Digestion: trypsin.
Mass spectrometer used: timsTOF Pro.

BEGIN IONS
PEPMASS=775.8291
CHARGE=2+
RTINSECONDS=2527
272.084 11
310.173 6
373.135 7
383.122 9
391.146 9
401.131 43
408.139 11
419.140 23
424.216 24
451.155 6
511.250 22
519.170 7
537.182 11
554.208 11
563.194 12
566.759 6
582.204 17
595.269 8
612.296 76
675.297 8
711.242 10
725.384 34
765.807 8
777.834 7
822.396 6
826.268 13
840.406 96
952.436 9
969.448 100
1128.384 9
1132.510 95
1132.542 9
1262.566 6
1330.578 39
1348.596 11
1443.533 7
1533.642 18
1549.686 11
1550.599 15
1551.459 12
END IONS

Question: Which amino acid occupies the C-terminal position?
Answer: The residue is lysine (K).

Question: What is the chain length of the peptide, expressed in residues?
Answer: 13 residues.

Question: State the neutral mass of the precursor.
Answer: With 1.00728 as the proton mass, (m/z − 1.00728) × 2 = 1549.644 Da.

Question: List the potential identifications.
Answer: DSSEYEDITSNYK
Posterior probability: 99%

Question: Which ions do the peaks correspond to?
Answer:
310.173: y(2)
424.216: y(3)
511.250: y(4)
612.296: y(5)
725.384: y(6)
840.406: y(7)
969.448: y(8)
1132.510: y(9)
566.759: y(9)++
1348.596: y(11)
419.140: b(4)
582.204: b(5)
711.242: b(6)
826.268: b(7)
595.269: y(5)-NH3
822.396: y(7)-H2O
952.436: y(8)-NH3
1330.578: y(11)-H2O
272.084: b(3)-H2O
401.131: b(4)-H2O
391.146: a(4)
554.208: a(5)
408.139: YED internal
537.182: EYED internal

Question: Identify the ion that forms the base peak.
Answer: m/z 969.448 = y(8); the last 8 residues (EDITSNYK), charge 1+.

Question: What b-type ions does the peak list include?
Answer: b4, b5, b6 and b7.

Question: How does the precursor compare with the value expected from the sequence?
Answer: The m/z should be 775.8283 in theory, so the error is +1.1 ppm.

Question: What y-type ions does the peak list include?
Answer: y2, y3, y4, y5, y6, y7, y8, y9 and y11.